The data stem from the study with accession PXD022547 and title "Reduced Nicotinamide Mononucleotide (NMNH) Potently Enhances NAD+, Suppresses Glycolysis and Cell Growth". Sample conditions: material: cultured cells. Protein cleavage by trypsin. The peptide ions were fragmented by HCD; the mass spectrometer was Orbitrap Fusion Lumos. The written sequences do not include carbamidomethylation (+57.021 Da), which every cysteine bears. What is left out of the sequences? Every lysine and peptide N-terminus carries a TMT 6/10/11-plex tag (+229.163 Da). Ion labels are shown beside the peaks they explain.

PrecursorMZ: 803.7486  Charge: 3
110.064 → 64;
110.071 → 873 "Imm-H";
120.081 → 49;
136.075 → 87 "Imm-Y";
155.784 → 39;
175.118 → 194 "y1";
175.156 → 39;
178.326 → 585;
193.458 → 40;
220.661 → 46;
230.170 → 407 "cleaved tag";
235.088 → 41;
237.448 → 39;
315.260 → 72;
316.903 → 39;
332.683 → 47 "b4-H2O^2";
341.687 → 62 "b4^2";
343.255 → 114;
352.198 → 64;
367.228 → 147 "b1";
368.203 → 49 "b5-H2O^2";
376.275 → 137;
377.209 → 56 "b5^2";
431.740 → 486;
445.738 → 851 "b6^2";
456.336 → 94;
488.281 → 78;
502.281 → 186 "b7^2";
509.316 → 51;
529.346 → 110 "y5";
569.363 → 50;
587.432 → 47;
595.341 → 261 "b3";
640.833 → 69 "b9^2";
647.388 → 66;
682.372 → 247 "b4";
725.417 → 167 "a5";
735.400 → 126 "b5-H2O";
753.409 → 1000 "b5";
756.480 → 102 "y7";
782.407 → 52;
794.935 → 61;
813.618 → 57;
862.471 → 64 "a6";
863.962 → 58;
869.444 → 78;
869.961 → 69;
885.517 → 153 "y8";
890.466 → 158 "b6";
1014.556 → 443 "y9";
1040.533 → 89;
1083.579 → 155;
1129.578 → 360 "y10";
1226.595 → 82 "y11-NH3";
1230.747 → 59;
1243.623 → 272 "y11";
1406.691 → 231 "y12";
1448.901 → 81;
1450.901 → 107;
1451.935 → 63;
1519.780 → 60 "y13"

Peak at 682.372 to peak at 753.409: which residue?
Gap of 71.037 observed, consistent with residue mass 71.037 for alanine (A).

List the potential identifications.
- HIDSAHLYNN(+0.98)EEQVGLAIR - 99%